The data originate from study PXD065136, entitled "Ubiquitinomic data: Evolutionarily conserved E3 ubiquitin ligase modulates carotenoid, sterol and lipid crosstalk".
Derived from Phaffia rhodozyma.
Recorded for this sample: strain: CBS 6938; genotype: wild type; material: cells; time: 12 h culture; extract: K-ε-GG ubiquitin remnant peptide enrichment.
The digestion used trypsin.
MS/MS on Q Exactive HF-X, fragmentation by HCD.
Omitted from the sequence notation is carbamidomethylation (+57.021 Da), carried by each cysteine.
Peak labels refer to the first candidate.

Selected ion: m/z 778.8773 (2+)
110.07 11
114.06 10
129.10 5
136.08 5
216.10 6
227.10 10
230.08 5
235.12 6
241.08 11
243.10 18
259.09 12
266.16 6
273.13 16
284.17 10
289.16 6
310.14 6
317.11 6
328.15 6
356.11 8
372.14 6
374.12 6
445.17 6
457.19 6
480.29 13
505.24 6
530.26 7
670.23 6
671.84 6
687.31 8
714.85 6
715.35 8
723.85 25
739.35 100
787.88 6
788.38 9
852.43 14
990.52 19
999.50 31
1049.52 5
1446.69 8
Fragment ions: 110.07 = H immonium; 216.10 = b(3); 230.08 = int. DGG; 235.12 = int. PH; 289.16 = y(2); 317.11 = int. SDGG; 445.17 = b(6); 505.24 = y(4); 687.31 = b(8)-18; 714.85 = y(13)(2+); 715.35 = y(13)(2+) M+1; 739.35 = y(6); 852.43 = y(7); 999.50 = y(8)
Peptide matches:
1) GASDGGIFIPHSENR, 99%
Mods: none | Monoisotopic mass: 1555.7379 Da | Mass error: +1.4 ppm | Source protein: 60s ribosomal protein l5 (A0A0F7SHW7) | Protein positions: 167-181 | Taxon: Phaffia rhodozyma | Neutral mass: 1555.740 Da | Order taken from the database: G1-A2, D4-G6, P10-H11, S12-E13, N14-R15